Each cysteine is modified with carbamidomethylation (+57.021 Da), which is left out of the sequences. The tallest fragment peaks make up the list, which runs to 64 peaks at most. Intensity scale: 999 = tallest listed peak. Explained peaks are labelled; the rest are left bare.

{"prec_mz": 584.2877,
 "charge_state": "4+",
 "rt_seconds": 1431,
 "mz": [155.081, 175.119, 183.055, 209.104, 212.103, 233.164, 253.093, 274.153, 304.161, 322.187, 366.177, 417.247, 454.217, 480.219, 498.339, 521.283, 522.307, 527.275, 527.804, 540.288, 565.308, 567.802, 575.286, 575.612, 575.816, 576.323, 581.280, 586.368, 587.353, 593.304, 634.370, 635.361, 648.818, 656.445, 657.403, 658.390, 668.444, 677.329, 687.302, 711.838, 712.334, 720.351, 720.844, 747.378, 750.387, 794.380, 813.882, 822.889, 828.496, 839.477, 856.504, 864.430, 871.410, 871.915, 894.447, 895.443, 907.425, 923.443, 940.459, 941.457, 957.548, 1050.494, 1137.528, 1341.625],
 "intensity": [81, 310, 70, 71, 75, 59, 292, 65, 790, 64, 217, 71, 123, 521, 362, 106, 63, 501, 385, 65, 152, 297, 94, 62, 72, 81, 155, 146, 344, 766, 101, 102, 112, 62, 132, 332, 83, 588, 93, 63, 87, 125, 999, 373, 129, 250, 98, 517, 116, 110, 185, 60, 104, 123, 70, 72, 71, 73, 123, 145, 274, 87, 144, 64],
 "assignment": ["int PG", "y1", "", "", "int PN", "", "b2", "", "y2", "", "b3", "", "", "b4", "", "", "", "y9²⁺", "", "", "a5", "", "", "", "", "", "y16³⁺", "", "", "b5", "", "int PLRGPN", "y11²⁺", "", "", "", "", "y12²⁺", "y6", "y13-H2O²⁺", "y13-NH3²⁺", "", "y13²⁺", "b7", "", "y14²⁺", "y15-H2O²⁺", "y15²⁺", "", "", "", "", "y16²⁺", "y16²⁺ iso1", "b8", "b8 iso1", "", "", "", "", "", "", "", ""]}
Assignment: DHINLPGFSGQN(+0.98)PLRGPNDER [55%]; DHINLPGFSGQ(+0.98)NPLRGPNDER [45%]
These differ only in where the modification sits.
Source protein: Purine nucleoside phosphorylase (PNP, P00491)
Taxon: Homo sapiens

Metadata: The biological material was derived from Homo sapiens. Recorded for this sample: run type: fraction series; strain: Jurkat; material: cell lysate; extract: ubiquitinated peptides (COFRADIC enrichment); method: Q Exactive. Protease used: trypsin. Fragmentation: HCD.